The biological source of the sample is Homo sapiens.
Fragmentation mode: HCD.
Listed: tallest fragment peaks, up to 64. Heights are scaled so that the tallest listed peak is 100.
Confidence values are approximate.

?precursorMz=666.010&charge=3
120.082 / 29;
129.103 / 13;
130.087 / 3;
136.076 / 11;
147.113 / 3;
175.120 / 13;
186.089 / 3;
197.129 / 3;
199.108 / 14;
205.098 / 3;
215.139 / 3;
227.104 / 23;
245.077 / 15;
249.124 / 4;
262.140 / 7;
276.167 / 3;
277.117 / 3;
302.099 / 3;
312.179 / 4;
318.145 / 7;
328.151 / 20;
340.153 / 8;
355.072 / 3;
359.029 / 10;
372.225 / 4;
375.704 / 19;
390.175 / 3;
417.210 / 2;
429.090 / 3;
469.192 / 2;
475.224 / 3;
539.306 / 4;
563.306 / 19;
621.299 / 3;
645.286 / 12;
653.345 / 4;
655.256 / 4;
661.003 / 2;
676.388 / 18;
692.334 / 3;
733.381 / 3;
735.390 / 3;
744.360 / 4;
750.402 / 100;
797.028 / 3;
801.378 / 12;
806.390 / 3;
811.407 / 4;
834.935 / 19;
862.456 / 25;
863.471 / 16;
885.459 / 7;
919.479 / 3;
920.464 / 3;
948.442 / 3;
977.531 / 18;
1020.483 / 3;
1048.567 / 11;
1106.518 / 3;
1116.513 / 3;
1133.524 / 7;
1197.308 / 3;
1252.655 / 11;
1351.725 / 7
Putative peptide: PETPGYVGFANLPNQVHR [99%]
Chemical formula: C90H134N26O26; Organism: Homo sapiens; Observed mass: 1995.008 Da; Order not shown by the fragments: P1-E2, P4-Y6, Q15-V16
Fragment matches:
mz,ion
175.120,y1+
312.179,y2+
539.306,y4+
653.345,y5+
750.402,y6+
375.704,y6++
977.531,y8+
1048.567,y9+
1252.655,y11+
1351.725,y12+
834.935,y15++
885.459,y16++
227.104,b2+
328.151,b3+
645.286,b6+
744.360,b7+
801.378,b8+
948.442,b9+
1133.524,b11+
733.381,y6-NH3+
1116.513,b11-NH3+
199.108,a2+
186.089,internal AN
205.098,internal GF
318.145,internal PGY
390.175,internal GFAN
120.082,immonium F
136.076,immonium Y